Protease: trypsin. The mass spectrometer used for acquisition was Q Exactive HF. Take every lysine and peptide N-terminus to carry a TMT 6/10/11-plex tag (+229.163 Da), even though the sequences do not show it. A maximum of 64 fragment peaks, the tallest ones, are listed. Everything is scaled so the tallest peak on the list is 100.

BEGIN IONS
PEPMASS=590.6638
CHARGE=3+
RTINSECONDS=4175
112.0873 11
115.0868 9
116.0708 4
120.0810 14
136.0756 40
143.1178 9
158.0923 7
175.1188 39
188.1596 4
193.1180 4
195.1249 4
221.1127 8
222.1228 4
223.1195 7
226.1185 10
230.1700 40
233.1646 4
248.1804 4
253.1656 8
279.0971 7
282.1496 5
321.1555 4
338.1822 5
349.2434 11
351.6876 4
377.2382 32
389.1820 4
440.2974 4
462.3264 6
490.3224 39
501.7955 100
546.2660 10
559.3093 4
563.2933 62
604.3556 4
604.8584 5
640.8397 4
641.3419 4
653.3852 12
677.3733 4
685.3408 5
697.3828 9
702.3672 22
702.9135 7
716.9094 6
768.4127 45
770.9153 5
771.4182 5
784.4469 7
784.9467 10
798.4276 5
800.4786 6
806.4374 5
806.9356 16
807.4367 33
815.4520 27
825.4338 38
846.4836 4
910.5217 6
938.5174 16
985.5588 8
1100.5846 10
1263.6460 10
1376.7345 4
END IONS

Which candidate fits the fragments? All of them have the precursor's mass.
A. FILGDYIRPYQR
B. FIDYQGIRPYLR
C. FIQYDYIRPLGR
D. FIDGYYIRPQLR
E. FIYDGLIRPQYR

Candidate E. The counts of b and y ions that match are 10 for A, 8 for B, 6 for C, 7 for D and 16 for E.

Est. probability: 99%
Fragment ions: immonium R-17 112.0873; immonium F 120.0810; immonium Y 136.0756; y1-17 158.0923; y1 175.1188; internal-PQ 226.1185; tag ion 230.1700; internal-YD 279.0971; y4(2+) 282.1496; y2-17 321.1555; y2 338.1822; a1 349.2434; y5-17(2+) 351.6876; b1 377.2382; internal-PQY 389.1820; internal-GLIR 440.2974; a2 462.3264; b2 490.3224; y8(2+) 501.7955; y4-17 546.2660; y9(2+) 559.3093; y4 563.2933; b8(2+) 604.3556; b8(2+)+i 604.8584; y10(2+) 640.8397; y10(2+)+i 641.3419; b3 653.3852; y11(2+) 697.3828; y5-17 702.3672; b10(2+) 716.9094; b4 768.4127; y6-17 815.4520; b5 825.4338; a6 910.5217; b6 938.5174; y8-17 985.5588; y9-17 1100.5846; y10-17 1263.6460; y11-17 1376.7345